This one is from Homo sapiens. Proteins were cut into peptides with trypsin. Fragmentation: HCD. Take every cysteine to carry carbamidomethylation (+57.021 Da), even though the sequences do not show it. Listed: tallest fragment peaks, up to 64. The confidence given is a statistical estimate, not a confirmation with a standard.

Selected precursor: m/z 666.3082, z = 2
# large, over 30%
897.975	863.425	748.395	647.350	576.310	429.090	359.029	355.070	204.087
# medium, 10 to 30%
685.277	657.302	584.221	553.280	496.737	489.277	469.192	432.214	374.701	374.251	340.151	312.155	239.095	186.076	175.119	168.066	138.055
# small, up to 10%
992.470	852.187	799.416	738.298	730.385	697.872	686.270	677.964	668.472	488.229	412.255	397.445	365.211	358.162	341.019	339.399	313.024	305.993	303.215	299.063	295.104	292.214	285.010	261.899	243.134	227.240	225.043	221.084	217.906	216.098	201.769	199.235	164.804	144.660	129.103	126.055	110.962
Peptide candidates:
* [Gln->pyro-Glu]-QDIEDTASDAKR (confidence 99%)
Modifications: cyclisation to pyroglutamate on the N-terminus
Formula: C53H86N16O24
Calculated mass: 1330.6001 Da
Bonds covered: 10 of 11
Protein: DNA-binding protein RFX5 (RFX5, P48382)
Ion assignments:
ion	m/z
y1	175.119
internal IE	243.134
y2	303.215
a3	312.155
b3	340.151
internal DIE	358.162
y3	374.251
y7++	374.701
y8++	432.214
b4	469.192
y9-NH3++	488.229
y4	489.277
y9++	496.737
y10++	553.280
y5	576.310
b5	584.221
y6	647.350
p-H2O++	657.302
b6	685.277
y7-H2O	730.385
b7-H2O	738.298
y7	748.395
y8	863.425
y9	992.470